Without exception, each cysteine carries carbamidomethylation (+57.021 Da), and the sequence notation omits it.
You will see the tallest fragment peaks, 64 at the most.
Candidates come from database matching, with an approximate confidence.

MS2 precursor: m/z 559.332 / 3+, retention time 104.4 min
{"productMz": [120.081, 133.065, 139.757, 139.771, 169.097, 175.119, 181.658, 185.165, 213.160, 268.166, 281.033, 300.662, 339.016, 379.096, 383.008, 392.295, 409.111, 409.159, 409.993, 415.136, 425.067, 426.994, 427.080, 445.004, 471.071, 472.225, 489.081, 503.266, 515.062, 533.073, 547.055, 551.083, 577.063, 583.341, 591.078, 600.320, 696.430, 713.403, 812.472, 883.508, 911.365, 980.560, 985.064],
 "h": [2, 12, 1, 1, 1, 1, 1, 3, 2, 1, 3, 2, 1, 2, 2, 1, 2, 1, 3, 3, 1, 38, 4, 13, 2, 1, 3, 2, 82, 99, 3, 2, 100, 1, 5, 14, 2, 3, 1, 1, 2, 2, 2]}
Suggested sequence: VILLDAAPAVLPPMGAK [90%]
Chemical formula: C78H134N18O20S; Matched intensity: 7%; Bonds covered: 7 of 16; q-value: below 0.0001; Protein match: Type II NADH:quinone oxidoreductase Ndh (ndh, P95160); Protein positions: 211-227; Observed mass: 1674.974 Da; Stretches of unproven order: V1-I2, L3-A7, P13-K17
Assignments: a2 = 185.165, b2 = 213.160, y6^2 = 300.662, y5 = 503.266, y6 = 600.320, b7 = 696.430, y7 = 713.403, y8 = 812.472, y9 = 883.508, y10 = 980.560

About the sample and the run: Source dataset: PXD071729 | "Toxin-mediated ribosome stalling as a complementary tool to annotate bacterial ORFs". The sample under study is from Mycobacterium tuberculosis H37Rv. The digestion used trypsin. Instrument used: Orbitrap Eclipse.